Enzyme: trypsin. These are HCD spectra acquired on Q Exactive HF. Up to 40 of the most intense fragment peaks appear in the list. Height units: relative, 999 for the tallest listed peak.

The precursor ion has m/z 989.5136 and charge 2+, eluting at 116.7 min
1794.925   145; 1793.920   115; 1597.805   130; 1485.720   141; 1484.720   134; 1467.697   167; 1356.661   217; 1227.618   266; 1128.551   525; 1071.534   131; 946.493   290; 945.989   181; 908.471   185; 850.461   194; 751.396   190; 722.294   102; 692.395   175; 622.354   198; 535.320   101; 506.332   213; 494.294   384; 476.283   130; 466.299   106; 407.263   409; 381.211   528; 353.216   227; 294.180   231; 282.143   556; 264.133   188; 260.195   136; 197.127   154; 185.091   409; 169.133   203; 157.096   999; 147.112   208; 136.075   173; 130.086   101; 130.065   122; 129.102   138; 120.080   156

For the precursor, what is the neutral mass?
First m/z − 1.00728, then × 2: 1977.013 Da.

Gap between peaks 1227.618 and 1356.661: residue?
Observed difference: 129.043. Matching residue: glutamate (E). Residue mass: 129.043.

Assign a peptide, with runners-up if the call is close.
SPPVLQEVGYTDADVFIK
Estimated confidence: 0.99

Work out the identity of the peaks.
147.112: y1 +K
260.195: y2 +I
407.263: y3 +F
506.332: y4 +V
692.395: y6 +AD
908.471: y8 +TD
1071.534: y9 +Y
1128.551: y10 +G
1227.618: y11 +V
1356.661: y12 +E
1484.720: y13 +Q
1597.805: y14 +L
1793.920: y16 +PV
945.989: y17++ +P
185.091: b2 +SP
282.143: b3 +P
381.211: b4 +V
494.294: b5 +L
622.354: b6 +Q
751.396: b7 +E
850.461: b8 +V
129.102: y1-H2O
130.086: y1-NH3
1467.697: y13-NH3
264.133: b3-H2O
476.283: b5-H2O
157.096: a2
353.216: a4
466.299: a5
169.133: int. PV-CO
197.127: int. PV
294.180: int. PPV
535.320: int. PPVLQ
120.080: immonium F
136.075: immonium Y
946.493: y17++ 13C
1485.720: y13 13C
1794.925: y16 13C